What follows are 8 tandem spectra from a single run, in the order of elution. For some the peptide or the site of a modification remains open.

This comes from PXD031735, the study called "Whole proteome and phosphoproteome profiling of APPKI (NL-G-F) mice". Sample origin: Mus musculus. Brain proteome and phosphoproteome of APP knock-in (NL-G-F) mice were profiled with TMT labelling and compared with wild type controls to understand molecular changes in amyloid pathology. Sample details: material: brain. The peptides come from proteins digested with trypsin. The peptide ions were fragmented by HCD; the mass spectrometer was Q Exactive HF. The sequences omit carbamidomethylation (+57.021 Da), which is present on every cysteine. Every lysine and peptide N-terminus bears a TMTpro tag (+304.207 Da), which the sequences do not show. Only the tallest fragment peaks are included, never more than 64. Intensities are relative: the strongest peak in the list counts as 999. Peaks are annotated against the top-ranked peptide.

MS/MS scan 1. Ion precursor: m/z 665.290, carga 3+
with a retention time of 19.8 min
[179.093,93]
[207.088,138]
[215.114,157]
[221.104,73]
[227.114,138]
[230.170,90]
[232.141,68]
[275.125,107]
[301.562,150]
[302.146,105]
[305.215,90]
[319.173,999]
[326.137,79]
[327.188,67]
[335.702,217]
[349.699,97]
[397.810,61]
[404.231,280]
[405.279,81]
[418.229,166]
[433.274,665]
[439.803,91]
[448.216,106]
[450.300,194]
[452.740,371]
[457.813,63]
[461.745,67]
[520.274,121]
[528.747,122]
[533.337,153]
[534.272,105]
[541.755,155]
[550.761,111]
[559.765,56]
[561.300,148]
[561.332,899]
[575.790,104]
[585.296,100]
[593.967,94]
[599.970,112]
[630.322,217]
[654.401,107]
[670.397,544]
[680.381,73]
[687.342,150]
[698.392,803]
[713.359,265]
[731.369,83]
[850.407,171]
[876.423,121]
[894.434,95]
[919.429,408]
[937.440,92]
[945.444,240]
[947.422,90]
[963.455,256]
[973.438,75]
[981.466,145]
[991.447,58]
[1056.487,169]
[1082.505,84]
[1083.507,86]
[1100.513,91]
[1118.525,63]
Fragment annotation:
215.114: y2-NH3+
232.141: y2+
275.125: internal HH
302.146: y3-NH3+
305.215: intact tag
319.173: y3+
349.699: b3++
405.279: a1+
418.229: b4++
433.274: b1+
448.216: y4+
452.740: b5-H3PO4++
533.337: a2+
534.272: b6-H3PO4++
561.300: y5+
561.332: b2+
630.322: y6-H3PO4+
670.397: a3+
680.381: b3-H2O+
698.392: b3+
731.369: y7-H3PO4+
894.434: y8-H3PO4+
Candidates:
  QQHHS[+79.9663]YTS[+79.9663]LESRG	95%
Protein's organism: Mus musculus; Observed mass: 1992.848 Da

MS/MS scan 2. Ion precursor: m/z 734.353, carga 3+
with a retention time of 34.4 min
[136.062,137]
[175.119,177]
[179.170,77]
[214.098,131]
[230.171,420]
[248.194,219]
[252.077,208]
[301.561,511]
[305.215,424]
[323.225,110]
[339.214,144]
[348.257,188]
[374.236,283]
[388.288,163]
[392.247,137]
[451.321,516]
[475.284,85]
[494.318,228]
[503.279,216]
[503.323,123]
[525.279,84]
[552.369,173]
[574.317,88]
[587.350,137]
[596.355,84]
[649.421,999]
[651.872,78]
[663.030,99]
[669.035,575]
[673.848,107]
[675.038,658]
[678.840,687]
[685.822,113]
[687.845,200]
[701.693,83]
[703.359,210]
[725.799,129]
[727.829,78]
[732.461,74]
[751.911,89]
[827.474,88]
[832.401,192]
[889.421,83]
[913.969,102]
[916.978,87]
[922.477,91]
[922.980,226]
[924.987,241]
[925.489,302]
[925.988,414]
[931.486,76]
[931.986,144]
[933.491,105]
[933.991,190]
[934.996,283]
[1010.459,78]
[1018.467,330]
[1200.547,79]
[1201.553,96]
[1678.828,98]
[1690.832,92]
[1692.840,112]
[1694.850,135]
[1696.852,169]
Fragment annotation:
305.215: intact tag
451.321: y1+
494.318: y6-H3PO4++
503.279: b2-H3PO4+
552.369: y2+
574.317: b3-H3PO4+
587.350: y8-H3PO4++
649.421: y3+
651.872: y9-H3PO4++
701.693: prec-H3PO4+++
703.359: b4-H3PO4+
727.829: b10-H3PO4++
732.461: y4-H3PO4+
751.911: y11-H3PO4++
832.401: b5-H3PO4+
889.421: b6-H3PO4+
1018.467: b7-H3PO4+
Candidates:
  S[+79.9663]EAEEGEVRT[+79.9663]PTK	99%
Protein's organism: Mus musculus; Observed mass: 2200.037 Da

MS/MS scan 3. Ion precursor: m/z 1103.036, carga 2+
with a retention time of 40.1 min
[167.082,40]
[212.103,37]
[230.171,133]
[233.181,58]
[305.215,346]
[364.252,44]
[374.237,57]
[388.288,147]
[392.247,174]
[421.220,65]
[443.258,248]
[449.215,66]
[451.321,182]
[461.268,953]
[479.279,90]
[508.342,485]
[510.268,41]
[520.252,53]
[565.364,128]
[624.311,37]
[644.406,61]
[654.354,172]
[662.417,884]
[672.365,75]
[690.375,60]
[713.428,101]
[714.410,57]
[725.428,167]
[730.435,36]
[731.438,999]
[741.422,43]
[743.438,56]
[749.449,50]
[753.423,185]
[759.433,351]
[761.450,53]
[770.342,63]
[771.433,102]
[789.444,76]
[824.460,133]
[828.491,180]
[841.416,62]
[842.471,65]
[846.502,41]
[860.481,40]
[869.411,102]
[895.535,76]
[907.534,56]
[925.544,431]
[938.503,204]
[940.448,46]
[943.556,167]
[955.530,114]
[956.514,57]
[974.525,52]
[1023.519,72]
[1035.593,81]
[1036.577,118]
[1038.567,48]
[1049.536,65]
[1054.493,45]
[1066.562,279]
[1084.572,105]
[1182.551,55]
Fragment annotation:
212.103: internal PN
305.215: intact tag
364.252: a1+
392.247: b1+
451.321: y1+
461.268: b2-H3PO4+
508.342: y2+
565.364: y3+
624.311: y9-H2O++
644.406: y4-H2O+
662.417: y4+
672.365: b4-H3PO4+
731.438: y5-H3PO4+
770.342: b4+
771.433: b5-H3PO4+
828.491: y6-H3PO4+
841.416: a5+
842.471: b6-H3PO4+
869.411: b5+
925.544: y7-H3PO4+
940.448: b6+
956.514: b7-H3PO4+
1023.519: y7+
1054.493: b7+
1084.572: b8-H3PO4+
1182.551: b8+
Candidates:
  SS[+79.9663]PNVANQPPS[+79.9663]PGGK	98%
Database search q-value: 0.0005; Protein's organism: Mus musculus; Observed mass: 2204.057 Da

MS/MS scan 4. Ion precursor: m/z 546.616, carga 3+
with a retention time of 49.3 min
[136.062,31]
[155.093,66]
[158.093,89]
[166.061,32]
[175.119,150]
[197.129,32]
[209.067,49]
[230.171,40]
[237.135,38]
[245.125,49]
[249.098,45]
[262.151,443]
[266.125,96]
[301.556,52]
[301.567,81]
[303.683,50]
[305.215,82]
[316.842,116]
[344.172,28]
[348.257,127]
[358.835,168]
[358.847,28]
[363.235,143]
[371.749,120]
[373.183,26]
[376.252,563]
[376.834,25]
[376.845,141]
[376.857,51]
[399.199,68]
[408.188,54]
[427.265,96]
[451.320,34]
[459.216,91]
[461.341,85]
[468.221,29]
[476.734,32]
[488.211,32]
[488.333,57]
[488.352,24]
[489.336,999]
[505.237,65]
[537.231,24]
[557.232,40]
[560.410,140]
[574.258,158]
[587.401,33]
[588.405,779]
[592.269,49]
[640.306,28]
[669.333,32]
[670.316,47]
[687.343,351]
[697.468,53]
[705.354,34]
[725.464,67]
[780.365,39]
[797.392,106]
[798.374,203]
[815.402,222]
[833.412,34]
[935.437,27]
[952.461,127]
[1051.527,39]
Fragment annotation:
158.093: y1-NH3+
175.119: y1+
237.135: internal VH
245.125: y2-NH3+
262.151: y2+
266.125: internal HQ
305.215: intact tag
344.172: y6-H3PO4++
348.257: a1+
363.235: b4++
373.183: y3-H2O+
376.252: b1+
427.265: b5++
461.341: a2+
476.734: y8-H3PO4++
488.211: y4-NH3+
489.336: b2+
505.237: y4+
560.410: a3+
574.258: y5-H3PO4+
588.405: b3+
687.343: y6-H3PO4+
697.468: a4+
725.464: b4+
815.402: y7-H3PO4+
952.461: y8-H3PO4+
1051.527: y9-H3PO4+
Candidates:
  ALVHQLS[+79.9663]NESR	99%
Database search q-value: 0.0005; Observed mass: 1636.826 Da

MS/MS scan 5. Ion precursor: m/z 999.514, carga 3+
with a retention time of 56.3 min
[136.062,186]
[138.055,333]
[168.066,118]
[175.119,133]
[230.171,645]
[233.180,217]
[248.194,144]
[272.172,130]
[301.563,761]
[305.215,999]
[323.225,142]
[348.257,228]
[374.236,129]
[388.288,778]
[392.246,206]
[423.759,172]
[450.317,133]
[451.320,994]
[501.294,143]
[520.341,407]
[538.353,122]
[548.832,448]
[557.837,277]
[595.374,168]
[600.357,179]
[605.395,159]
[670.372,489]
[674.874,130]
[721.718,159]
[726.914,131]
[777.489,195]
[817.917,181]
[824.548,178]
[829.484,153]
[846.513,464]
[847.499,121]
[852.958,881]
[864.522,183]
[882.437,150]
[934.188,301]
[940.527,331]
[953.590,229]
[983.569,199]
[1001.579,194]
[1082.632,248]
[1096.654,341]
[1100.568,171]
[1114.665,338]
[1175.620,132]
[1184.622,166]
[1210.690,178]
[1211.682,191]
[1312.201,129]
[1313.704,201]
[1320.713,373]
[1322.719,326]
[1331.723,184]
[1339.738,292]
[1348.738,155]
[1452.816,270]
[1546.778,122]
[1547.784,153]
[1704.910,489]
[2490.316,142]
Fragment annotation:
305.215: intact tag
392.246: b1+
451.320: y1+
520.341: y2-H3PO4+
670.372: b6++
726.914: b7++
777.489: y4-H3PO4+
824.548: b2+
852.958: b9++
953.590: b3+
1082.632: b4+
1210.690: b5+
1322.719: b6-NH3+
1339.738: b6+
1452.816: b7+
1704.910: b9+
Candidates:
  SKEEQELHDIHS[+79.9663]TRS[+79.9663]K	45%
  SKEEQELHDIHS[+79.9663]T[+79.9663]RSK	40%
The peaks do not settle the modification site.
Protein's organism: Mus musculus; Observed mass: 2995.520 Da

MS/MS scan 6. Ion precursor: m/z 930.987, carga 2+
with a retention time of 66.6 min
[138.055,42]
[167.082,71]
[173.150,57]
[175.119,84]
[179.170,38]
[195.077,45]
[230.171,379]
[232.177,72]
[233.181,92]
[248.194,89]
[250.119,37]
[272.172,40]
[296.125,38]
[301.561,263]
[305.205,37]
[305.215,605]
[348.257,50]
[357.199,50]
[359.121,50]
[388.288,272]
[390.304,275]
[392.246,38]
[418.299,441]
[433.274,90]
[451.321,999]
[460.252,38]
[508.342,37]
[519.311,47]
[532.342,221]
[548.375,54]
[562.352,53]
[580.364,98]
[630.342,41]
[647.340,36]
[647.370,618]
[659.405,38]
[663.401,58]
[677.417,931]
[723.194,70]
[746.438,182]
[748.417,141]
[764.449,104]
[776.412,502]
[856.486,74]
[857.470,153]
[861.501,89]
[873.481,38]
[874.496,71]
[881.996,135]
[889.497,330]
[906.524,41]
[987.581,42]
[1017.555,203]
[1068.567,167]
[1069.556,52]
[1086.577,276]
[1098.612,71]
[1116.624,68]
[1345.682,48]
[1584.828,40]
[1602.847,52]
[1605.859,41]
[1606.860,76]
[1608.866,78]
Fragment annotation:
305.215: intact tag
359.121: internal NDE
390.304: a1+
418.299: b1+
451.321: y1+
532.342: b2+
562.352: y2-H2O+
580.364: y2+
630.342: b3-NH3+
647.370: b3+
659.405: y3-H2O+
677.417: y3+
746.438: y4-H3PO4+
748.417: a4+
776.412: b4+
861.501: a5+
874.496: y5-H3PO4+
881.996: prec-H3PO4++
889.497: b5+
987.581: y6-H3PO4+
1017.555: b6+
1086.577: b7-H3PO4+
1116.624: y7-H3PO4+
1345.682: y9-H3PO4+
Candidates:
  LNDELQS[+79.9663]PEK	99%
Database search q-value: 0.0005; Protein's organism: Mus musculus; Observed mass: 1859.959 Da

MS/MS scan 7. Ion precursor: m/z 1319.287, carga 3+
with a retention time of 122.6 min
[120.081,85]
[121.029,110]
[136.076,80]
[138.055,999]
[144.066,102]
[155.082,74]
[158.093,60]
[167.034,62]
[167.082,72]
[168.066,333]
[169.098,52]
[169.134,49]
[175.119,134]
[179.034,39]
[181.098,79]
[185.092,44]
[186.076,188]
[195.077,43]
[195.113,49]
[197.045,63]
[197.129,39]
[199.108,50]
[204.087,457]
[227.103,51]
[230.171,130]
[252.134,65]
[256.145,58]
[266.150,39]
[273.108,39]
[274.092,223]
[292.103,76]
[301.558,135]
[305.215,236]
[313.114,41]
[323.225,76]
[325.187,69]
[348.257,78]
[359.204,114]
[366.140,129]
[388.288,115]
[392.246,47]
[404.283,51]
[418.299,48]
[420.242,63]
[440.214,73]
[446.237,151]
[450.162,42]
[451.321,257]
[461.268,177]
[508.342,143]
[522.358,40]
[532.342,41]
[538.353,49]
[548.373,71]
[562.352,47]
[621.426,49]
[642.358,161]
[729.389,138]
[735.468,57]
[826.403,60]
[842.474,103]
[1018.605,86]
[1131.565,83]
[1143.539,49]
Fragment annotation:
136.076: imm Y
158.093: y1-NH3+
175.119: y1+
305.215: intact tag
359.204: y3+
392.246: b1+
446.237: y4+
461.268: b2-H3PO4+
642.358: y6+
729.389: y7+
826.403: b5+
842.474: y8+
1131.565: y11+
1143.539: b8-H2O+
Candidates:
  SS[+79.9663]PGLYTAPVQDSLQPTAVS[+79.9663]PTYSSDISPVSPSR	30%
  SS[+79.9663]PGLY[+79.9663]TAPVQDSLQPTAVSPTYSSDISPVSPSR	25%
  SS[+79.9663]PGLYT[+79.9663]APVQDSLQPTAVSPTYSSDISPVSPSR	15%
  SS[+79.9663]PGLYTAPVQDS[+79.9663]LQPTAVSPTYSSDISPVSPSR	5%
The peaks do not settle the modification site.
Observed mass: 3954.839 Da

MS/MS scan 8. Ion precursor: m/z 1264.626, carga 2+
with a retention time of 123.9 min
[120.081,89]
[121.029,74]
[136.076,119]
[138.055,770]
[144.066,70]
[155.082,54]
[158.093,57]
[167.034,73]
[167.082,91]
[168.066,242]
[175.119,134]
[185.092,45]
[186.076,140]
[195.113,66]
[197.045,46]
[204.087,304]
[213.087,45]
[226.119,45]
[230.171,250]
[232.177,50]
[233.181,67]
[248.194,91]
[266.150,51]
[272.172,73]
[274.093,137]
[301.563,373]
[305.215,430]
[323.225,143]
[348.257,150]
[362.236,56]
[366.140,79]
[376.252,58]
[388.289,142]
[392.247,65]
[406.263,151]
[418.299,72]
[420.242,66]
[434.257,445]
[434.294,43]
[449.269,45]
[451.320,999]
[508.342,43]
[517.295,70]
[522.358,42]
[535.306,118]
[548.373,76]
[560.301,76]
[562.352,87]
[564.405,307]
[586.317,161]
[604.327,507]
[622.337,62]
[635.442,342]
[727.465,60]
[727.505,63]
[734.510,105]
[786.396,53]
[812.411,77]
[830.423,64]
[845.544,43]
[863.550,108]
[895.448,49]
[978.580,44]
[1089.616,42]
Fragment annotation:
305.215: intact tag
406.263: a1+
434.257: b1+
434.294: y1-NH3+
451.320: y1+
517.295: b2-H2O+
535.306: b2+
564.405: y2+
604.327: b3-H3PO4+
635.442: y3+
734.510: y4+
830.423: b5-H3PO4+
845.544: y5-H2O+
863.550: y5+
978.580: y6+
1089.616: y7-NH3+
Candidates:
  ETS[+79.9663]PETS[+79.9663]LIQDEVALK	35%
  ETS[+79.9663]PET[+79.9663]SLIQDEVALK	35%
  ETSPET[+79.9663]S[+79.9663]LIQDEVALK	25%
The peaks do not settle the modification site.
Protein's organism: Mus musculus; Observed mass: 2527.237 Da